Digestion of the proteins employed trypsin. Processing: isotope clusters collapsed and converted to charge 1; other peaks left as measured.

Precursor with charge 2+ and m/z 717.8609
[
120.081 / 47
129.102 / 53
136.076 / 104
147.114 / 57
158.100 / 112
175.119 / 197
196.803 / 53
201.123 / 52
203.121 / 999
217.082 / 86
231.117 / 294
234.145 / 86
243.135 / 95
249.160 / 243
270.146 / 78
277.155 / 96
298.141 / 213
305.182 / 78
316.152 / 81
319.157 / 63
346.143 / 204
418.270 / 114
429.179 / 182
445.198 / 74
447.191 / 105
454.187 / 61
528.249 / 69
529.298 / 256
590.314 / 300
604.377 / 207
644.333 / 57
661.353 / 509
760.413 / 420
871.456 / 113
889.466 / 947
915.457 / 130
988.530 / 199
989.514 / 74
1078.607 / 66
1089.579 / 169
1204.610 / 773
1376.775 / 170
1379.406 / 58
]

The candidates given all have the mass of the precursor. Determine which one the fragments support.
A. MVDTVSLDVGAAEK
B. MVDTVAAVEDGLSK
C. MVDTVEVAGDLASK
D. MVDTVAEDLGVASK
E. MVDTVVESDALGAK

(C)
Matches among the b and y ions: 8 for A, 9 for B, 14 for C, 10 for D and 9 for E.

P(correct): 0.99
Ion assignments: 129.102 (y1-H2O), 147.114 (y1), 201.123 (int. TV), 203.121 (a2), 217.082 (int. DT), 231.117 (b2), 234.145 (y2), 298.141 (int. VDT-H2O), 305.182 (y3), 316.152 (int. VDT), 346.143 (b3), 418.270 (y4), 429.179 (b4-H2O), 447.191 (b4), 528.249 (b5-H2O), 590.314 (y6), 644.333 (y7-NH3), 661.353 (y7), 760.413 (y8), 871.456 (y9-H2O), 889.466 (y9), 988.530 (y10), 1089.579 (y11), 1204.610 (y12)